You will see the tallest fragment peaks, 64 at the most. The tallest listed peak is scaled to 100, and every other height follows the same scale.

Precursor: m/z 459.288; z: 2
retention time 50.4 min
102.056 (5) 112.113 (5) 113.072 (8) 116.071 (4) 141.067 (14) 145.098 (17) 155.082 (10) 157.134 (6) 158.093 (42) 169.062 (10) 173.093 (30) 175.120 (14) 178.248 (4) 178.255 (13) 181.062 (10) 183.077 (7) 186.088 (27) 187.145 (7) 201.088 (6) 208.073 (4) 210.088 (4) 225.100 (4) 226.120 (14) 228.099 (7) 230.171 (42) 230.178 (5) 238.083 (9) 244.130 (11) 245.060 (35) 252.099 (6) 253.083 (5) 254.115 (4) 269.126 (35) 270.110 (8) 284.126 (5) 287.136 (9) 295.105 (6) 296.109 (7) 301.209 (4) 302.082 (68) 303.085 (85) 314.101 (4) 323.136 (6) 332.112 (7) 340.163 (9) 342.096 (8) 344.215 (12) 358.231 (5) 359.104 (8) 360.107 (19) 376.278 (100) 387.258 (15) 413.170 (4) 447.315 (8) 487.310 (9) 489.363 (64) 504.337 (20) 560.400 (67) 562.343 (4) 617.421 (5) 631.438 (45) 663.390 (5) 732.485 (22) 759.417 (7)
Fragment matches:
| m/z | ion |
|---|---|
| 376.278 | y1 +K(+229.16) |
| 489.363 | y2 +I |
| 560.400 | y3 +A |
| 631.438 | y4 +A |
| 732.485 | y5 +T |
| 186.088 | b2 +NA |
| 287.136 | b3 +T |
| 358.231 | y5-NH3^2 |
| 169.062 | b2-NH3 |
| 269.126 | b3-H2O |
| 270.110 | b3-NH3 |
| 340.163 | b4-H2O |
| 158.093 | a2 |
| 145.098 | int. AT-CO |
| 155.082 | int. AT-H2O |
| 173.093 | int. AT |
| 226.120 | int. ATA-H2O |
| 244.130 | int. ATA |
| 230.171 | cleaved tag |
Call: NATAAIK(+229.16)
Estimated confidence: confident
Could also be: none
Formula: C37[13C]4H73N10[15N]O12
Calculated mass: 916.5545 Da
Matched intensity: 53%
From protein: Flagellin (Dhaf_4189, B8FTV4)
Position in protein: 294-300
Organism: Desulfitobacterium hafniense
Precursor neutral mass: 916.561 Da

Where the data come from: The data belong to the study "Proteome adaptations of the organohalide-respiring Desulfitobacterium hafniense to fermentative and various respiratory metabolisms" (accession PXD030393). Source species: Desulfitobacterium hafniense DCB-2. Sample conditions: strain: DCB-2; material: cells; extract: OFF-Gel peptide fraction; fraction: 06. The digesting enzyme was trypsin. The instrument was Orbitrap Fusion Lumos, and the fragmentation method was HCD.